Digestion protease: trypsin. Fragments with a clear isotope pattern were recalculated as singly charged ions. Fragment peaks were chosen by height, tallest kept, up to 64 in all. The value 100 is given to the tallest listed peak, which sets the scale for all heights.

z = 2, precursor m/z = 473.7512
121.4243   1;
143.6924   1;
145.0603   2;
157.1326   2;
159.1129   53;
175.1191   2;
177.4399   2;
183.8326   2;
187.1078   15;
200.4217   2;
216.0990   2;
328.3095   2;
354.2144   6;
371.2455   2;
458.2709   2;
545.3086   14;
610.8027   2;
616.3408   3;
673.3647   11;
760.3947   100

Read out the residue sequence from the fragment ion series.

Precursor m/z 473.7512 at 2+ works out to 945.488 Da neutral mass.

y series read C-terminus first; origin at water plus a proton (19.018):
y1 175.1191: +156.1013 = R
y3 371.2455: +196.1264 = a gap consistent with P + V
y4 458.2709: +87.0254 = S
y5 545.3086: +87.0377 = S
y6 616.3408: +71.0322 = A
y7 673.3647: +57.0239 = G
y8 760.3947: +87.0300 = S
Interval from the last y ion to the full peptide (MH+): 186.10 = a gap consistent with S + V

What the steps support is <186.10>SGASS<196.1264>R; they leave the rest open.

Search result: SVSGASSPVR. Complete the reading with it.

186.10 = SV (calculated 186.100)
196.1264 = PV (calculated 196.121)
Its calculated mass is 945.488 Da, and the precursor gives 945.488.

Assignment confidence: 0.99
Identified fragments: 145.06 [int SG] | 159.11 [a2] | 175.12 [y1] | 187.11 [b2] | 216.10 [int SGA] | 354.21 [y3-NH3] | 371.25 [y3] | 458.27 [y4] | 545.31 [y5] | 616.34 [y6] | 673.36 [y7] | 760.39 [y8]